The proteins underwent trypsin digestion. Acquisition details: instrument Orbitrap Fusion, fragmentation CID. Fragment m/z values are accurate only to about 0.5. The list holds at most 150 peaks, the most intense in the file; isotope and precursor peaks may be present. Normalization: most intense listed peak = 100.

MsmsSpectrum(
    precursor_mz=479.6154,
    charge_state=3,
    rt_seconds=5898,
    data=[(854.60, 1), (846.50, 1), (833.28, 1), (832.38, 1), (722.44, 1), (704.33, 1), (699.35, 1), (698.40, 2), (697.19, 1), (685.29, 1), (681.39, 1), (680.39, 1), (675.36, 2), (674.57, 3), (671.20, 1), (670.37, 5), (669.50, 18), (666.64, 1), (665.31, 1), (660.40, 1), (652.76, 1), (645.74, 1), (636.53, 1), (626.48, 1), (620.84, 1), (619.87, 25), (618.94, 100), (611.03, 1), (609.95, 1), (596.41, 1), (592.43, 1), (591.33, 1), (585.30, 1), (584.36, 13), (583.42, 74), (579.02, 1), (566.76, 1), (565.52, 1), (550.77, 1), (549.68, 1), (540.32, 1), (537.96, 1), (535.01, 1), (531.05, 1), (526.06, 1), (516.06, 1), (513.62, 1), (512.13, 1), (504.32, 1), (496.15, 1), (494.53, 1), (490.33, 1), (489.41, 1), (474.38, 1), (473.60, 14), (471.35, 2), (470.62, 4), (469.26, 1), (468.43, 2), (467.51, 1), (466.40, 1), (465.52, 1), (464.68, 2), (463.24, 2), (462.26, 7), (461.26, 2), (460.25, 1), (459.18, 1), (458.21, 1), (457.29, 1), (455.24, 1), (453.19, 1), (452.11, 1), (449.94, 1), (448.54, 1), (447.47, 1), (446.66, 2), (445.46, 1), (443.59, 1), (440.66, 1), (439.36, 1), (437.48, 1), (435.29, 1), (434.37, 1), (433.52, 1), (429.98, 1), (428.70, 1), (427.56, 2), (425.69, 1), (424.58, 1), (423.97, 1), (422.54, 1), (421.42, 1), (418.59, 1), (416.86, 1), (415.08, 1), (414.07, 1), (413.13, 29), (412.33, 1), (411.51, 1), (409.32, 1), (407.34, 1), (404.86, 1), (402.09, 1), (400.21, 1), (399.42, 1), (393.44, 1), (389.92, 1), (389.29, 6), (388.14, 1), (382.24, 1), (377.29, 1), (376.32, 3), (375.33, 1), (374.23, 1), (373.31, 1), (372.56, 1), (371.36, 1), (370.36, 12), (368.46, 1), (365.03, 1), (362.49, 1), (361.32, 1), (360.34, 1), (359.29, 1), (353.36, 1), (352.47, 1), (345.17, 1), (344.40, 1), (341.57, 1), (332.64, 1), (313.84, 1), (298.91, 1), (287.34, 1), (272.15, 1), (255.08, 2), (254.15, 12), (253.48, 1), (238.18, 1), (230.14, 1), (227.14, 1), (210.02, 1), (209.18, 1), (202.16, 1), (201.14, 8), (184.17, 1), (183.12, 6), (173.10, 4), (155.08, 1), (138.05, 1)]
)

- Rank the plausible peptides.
  VTAPDVDLHLK[+229.1629], 0.99

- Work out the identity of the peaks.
  376.32 y1+; 370.36 y4++; 389.29 y8+++; 618.94 y9++; 413.13 y9+++; 669.50 y10++; 201.14 b2+; 698.40 b7+; 471.35 y2-H2O+; 183.12 b2-H2O+; 254.15 b3-H2O+; 173.10 a2+; 583.42 y8++ or b6+; 473.60 parent-H2O+++; 377.29 y1+ M+1; 699.35 b7+ M+1

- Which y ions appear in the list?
  y1, y4, y8, y9 and y10.

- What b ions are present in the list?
  b2 and b7.

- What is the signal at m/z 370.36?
  Peak m/z 370.36 -> y4++: the last 4 residues (LHLK), charge 2+.

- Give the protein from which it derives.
  Neuroblast differentiation-associated protein AHNAK (AHNAK, Q09666), residues 4916 to 4926.